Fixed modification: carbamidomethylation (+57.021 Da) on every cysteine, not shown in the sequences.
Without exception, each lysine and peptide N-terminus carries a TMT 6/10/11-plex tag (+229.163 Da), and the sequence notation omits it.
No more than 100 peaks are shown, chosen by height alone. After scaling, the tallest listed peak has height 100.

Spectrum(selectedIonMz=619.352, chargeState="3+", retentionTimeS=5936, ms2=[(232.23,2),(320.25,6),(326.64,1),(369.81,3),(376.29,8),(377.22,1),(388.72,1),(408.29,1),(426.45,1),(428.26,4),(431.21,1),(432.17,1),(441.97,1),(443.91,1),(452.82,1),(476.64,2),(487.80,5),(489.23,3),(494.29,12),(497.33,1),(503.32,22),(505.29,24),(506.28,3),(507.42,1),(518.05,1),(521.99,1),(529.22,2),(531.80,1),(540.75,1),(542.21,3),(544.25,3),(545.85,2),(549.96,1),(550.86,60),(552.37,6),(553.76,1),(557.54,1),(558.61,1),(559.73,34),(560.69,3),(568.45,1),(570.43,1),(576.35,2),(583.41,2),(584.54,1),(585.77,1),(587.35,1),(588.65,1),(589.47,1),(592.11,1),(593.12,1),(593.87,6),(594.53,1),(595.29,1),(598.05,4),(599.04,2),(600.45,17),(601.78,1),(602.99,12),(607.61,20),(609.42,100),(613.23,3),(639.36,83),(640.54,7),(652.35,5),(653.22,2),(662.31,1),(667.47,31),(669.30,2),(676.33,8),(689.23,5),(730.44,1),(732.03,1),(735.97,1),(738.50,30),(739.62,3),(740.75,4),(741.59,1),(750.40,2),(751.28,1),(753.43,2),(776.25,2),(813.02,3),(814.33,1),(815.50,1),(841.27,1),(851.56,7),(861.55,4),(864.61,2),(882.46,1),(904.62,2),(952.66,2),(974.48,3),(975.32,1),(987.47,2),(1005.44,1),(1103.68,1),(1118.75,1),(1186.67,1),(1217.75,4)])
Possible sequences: {"ASSTLSQTLVPNPVGR": 0.99}
Modified residues: only the fixed ones | Chemical formula: C77[13C]4H139N22[15N]O26 | Calculated mass: 1855.0366 Da | Bond coverage: 7 of 15 | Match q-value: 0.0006 | Protein: Cathepsin B5 cysteine protease (PAPYR_2296, A0ABQ8UQ22) | Location: 558-573 | Protein's organism: Paratrimastix pyriformis | Precursor neutral mass: 1855.034 Da
Assignments: 428.26 = y4, 542.21 = y5, 639.36 = y6, 320.25 = y6 2+, 738.50 = y7, 369.81 = y7 2+, 851.56 = y8, 952.66 = y9, 904.62 = b7, 503.32 = b8 2+, 559.73 = b9 2+, 1217.75 = b10, 609.42 = b10 2+, 813.02 = b14 2+, 494.29 = b8-H2O 2+, 550.86 = b9-H2O 2+, 600.45 = b10-H2O 2+, 640.54 = y6 isotope, 739.62 = y7 isotope

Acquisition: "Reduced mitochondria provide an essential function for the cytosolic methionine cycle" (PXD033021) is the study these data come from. The sample was prepared from Paratrimastix pyriformis. Experimental condition: material: cells; tmt channels: differential centrifugation subcellular fractions (LOPIT). Peptides were produced with trypsin as the protease. The mass spectrometer used was Orbitrap Fusion, with CID as the fragmentation method. MS2 resolution: low (0.5 m/z tolerance).